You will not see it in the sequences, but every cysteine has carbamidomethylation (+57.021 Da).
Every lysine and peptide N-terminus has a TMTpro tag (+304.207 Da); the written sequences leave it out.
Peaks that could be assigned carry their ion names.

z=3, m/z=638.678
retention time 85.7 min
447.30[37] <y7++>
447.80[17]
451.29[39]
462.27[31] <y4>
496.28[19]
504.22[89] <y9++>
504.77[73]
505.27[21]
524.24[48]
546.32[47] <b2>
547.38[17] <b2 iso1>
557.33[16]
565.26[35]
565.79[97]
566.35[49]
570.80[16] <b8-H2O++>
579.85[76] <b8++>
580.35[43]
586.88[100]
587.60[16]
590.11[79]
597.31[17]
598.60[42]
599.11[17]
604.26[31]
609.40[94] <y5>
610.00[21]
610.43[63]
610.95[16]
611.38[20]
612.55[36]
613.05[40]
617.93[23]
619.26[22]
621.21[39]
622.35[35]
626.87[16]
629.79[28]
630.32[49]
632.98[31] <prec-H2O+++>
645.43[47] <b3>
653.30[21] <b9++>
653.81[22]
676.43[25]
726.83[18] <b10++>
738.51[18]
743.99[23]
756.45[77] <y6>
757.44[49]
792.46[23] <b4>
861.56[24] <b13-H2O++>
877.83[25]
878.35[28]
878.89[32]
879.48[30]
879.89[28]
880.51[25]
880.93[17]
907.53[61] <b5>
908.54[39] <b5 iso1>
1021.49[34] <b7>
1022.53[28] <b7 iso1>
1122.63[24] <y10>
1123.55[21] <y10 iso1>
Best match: LQVFDGGHFFISSR
Match confidence: very high
Molecular formula: C83[13C]7H133N21[15N]2O23
Matched intensity: 36%
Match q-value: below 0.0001
From protein: Putative thioesterase (KY5_7339, A0A291QLE5)
Order not shown by the fragments: L1-Q2, I11-R14

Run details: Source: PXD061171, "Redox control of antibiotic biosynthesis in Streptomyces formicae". Species sampled: Streptomyces formicae. The digesting enzyme was trypsin. Acquisition details: instrument Orbitrap Eclipse, fragmentation CID. Fragments were measured at unit resolution, so match them within 0.5 m/z.